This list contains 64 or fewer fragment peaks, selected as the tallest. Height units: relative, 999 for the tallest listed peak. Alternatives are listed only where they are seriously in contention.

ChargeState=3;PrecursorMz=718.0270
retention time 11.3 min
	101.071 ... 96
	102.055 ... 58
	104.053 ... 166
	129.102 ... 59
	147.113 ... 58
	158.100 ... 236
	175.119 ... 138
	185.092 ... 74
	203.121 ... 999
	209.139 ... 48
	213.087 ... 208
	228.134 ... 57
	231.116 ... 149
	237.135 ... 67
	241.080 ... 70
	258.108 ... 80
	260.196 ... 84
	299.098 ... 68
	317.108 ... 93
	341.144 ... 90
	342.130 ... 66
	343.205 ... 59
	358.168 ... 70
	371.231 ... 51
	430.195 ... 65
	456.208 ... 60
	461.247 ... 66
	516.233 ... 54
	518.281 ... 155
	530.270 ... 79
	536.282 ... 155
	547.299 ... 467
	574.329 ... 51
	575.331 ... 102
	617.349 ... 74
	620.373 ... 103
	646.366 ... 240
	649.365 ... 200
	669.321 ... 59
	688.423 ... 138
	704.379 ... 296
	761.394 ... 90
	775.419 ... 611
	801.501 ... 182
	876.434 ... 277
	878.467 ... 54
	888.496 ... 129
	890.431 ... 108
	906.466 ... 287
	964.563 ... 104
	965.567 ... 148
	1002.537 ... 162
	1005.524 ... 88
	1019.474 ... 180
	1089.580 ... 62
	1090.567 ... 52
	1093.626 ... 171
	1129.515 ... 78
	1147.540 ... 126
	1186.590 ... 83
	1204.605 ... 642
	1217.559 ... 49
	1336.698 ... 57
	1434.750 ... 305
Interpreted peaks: y1 at 175.119; y4 at 547.299; y5 at 646.366; y6 at 761.394; y7 at 890.431; y8 at 1019.474; y9 at 1147.540; b2 at 237.135; b5 at 536.282; b6 at 649.365; b8 at 906.466; b9 at 1005.524; y4-NH3 at 530.270; y9-H2O at 1129.515; b4-H2O at 461.247; a2 at 209.139; a8 at 878.467; imm(Q) at 101.071; imm(E) at 102.055
Sequences that fit:
1) HVLEGLQEVQEEDVPFQR [99%]
PTMs: none
Calculated mass: 2151.0596 Da
Matched intensity: 27%
Bond coverage: 11 of 17
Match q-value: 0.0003

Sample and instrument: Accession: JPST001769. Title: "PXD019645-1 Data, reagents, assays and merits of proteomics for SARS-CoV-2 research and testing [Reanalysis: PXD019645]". Digestion protease: trypsin. Acquisition was done on Orbitrap Fusion Lumos.